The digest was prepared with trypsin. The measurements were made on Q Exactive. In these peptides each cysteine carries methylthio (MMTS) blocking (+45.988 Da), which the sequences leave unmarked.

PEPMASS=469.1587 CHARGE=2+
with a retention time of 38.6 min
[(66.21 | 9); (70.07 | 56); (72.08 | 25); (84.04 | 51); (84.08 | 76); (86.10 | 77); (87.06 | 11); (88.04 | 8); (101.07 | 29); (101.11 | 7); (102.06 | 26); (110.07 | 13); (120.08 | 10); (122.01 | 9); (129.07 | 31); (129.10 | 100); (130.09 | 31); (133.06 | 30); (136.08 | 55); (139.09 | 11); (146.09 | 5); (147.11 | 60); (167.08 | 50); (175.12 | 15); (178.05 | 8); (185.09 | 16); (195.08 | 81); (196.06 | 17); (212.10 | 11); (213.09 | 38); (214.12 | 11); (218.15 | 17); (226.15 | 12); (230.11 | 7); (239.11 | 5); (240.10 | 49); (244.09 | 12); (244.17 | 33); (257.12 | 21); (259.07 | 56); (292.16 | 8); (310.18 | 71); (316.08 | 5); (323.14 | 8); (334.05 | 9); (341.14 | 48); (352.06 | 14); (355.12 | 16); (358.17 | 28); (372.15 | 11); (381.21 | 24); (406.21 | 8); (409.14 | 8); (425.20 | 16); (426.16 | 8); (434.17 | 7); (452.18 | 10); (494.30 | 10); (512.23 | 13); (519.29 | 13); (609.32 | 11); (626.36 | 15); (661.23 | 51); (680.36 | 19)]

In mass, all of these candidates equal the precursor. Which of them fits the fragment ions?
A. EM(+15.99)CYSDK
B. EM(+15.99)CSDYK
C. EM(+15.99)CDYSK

Result: B, EM(+15.99)CSDYK. The b and y ion matches total 3 for A, 5 for B and 3 for C.

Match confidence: 99%
Fragment annotation: 147.11 [y(1)+], 310.18 [y(2)+], 425.20 [y(3)+], 512.23 [y(4)+], 661.23 [y(5)+], 129.10 [y(1)-H2O+], 130.09 [y(1)-NH3+], 292.16 [y(2)-H2O+], 213.09 [b(2)-CH4SO+], 259.07 [b(2)-H2O+], 102.06 [a(1)+], 334.05 [internal-CSD-H2O], 352.06 [internal-CSD], 84.04 [Imm-E-H2O], 84.08 [Imm-K-NH3], 88.04 [Imm-D], 101.11 [Imm-K], 136.08 [Imm-Y]